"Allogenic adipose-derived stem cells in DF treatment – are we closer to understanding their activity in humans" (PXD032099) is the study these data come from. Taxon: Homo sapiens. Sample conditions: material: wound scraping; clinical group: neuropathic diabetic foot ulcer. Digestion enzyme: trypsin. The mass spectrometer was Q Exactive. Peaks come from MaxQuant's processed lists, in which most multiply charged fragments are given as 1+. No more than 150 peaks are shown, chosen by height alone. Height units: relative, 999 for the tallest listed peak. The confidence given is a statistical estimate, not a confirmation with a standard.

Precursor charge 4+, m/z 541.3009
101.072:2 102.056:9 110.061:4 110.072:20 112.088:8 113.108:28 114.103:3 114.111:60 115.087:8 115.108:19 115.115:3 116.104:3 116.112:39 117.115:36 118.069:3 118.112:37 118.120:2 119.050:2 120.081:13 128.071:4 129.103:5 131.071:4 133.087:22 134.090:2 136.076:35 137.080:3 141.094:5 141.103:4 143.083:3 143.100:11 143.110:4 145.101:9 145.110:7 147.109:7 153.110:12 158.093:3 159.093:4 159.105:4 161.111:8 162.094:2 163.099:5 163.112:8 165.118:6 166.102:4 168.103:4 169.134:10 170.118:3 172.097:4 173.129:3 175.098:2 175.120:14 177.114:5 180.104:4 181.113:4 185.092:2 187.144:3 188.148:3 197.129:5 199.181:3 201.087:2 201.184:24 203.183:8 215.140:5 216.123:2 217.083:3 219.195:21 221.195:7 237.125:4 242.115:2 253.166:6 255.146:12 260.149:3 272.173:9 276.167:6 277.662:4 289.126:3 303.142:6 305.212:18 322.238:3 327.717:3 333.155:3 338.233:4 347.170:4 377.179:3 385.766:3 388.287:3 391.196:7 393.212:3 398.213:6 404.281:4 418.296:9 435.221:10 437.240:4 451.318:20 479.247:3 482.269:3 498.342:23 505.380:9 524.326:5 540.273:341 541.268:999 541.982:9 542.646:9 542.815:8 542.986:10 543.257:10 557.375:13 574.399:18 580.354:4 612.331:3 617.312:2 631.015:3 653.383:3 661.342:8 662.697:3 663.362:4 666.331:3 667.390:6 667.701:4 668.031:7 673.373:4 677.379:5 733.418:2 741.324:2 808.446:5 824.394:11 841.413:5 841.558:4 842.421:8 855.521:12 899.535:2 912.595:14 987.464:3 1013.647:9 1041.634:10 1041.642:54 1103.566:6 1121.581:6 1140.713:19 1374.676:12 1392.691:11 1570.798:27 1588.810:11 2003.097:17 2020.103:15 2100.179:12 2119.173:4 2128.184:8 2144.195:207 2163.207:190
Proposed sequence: unidentified
Measured neutral mass: 2161.174 Da